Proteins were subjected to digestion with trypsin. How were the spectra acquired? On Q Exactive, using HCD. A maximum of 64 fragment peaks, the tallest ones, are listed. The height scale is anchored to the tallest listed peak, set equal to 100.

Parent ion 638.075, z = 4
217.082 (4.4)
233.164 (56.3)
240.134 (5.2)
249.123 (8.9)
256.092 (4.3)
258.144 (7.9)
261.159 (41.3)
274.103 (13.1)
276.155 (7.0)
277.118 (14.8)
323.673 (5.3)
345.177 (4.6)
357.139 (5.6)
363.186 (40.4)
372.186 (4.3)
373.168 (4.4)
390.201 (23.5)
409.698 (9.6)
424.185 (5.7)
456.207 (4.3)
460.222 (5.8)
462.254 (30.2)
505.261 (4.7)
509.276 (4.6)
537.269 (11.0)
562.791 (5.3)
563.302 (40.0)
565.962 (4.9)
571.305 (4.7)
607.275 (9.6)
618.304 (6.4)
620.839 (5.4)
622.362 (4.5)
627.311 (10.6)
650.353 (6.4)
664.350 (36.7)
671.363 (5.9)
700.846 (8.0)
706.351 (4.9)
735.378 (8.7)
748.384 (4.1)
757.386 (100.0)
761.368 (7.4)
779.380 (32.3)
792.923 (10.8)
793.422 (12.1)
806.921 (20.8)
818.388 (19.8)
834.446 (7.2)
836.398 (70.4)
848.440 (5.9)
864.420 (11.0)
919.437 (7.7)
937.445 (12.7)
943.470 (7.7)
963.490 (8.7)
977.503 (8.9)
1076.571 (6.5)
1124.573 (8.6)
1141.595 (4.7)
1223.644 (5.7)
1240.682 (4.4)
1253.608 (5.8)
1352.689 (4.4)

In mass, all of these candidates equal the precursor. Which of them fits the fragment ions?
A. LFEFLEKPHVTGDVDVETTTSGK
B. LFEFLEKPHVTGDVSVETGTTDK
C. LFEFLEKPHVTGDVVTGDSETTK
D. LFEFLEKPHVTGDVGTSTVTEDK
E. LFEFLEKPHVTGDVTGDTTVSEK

Answer: E
Ion types: b and y; matched: 14 for A, 14 for B, 13 for C, 14 for D and 21 for E.

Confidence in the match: 0.99
Labelled peaks:
276.155	y2
363.186	y3
462.254	y4
563.302	y5
664.350	y6
779.380	y7
836.398	y8
937.445	y9
261.159	b2
390.201	b3
537.269	b4
650.353	b5
1141.595	b9
571.305	b9++
1240.682	b10
620.839	b10++
671.363	b11++
757.386	b13++
505.261	b13+++
806.921	b14++
943.470	b17++
258.144	y2-H2O
345.177	y3-H2O
323.673	y6-H2O++
761.368	y7-H2O
818.388	y8-H2O
409.698	y8-H2O++
919.437	y9-H2O
460.222	y9-H2O++
1124.573	b9-NH3
562.791	b9-NH3++
1223.644	b10-NH3
748.384	b13-H2O++
848.440	b15-H2O++
233.164	a2
509.276	a4
622.362	a5
217.082	int(DT)
249.123	int(FE-CO)
256.092	int(TGD-H2O)
274.103	int(TGD)
277.118	int(FE)
373.168	int(VTGD)
424.185	int(FEF)